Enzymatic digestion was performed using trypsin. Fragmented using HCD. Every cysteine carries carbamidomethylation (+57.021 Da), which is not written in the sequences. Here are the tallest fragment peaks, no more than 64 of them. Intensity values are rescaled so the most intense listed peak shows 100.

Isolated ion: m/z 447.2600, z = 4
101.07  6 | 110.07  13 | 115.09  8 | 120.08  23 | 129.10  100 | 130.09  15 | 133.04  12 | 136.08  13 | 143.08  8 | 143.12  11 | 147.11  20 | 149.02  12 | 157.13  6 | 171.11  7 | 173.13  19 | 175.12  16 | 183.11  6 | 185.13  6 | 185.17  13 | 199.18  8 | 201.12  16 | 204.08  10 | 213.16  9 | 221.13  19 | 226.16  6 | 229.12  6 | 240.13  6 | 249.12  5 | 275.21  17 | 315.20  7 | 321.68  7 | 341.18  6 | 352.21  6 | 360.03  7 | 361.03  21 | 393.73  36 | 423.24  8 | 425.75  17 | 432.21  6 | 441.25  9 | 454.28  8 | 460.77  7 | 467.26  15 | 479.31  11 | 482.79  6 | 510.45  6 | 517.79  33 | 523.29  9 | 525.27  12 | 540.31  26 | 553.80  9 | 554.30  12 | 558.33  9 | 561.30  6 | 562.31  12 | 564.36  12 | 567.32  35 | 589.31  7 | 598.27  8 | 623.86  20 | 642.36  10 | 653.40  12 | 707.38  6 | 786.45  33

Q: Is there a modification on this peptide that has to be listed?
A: The answer is no.

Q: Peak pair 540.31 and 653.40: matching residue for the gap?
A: Gap 113.09: leucine or isoleucine (L/I), residue mass 113.08.

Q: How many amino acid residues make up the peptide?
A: The peptide has 15 residues.

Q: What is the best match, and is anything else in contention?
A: KQPSVLVTFPKEERK
Estimated probability: 0.99

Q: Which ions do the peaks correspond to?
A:
immonium Q 101.07
immonium F 120.08
y1-H2O 129.10
y1-NH3 130.09
y1 147.11
b4^2 221.13
b2-NH3 240.13
y6^2 393.73
b4-H2O 423.24
b4 441.25
y7^2 467.26
y8^2 517.79
b5-NH3 523.29
b5 540.31
y4 561.30
y9^2 567.32
y10^2 623.86
b6 653.40
y6 786.45

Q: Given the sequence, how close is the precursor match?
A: The theoretical value, m/z 447.2610, yields a relative error of -2.2 ppm.

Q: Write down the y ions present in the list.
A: y1, y4, y6, y7, y8, y9 and y10.

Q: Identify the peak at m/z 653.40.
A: At m/z 653.40 the ion is b6, which denotes the first 6 residues (KQPSVL), charge 1+.

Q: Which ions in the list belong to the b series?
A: b4, b5 and b6.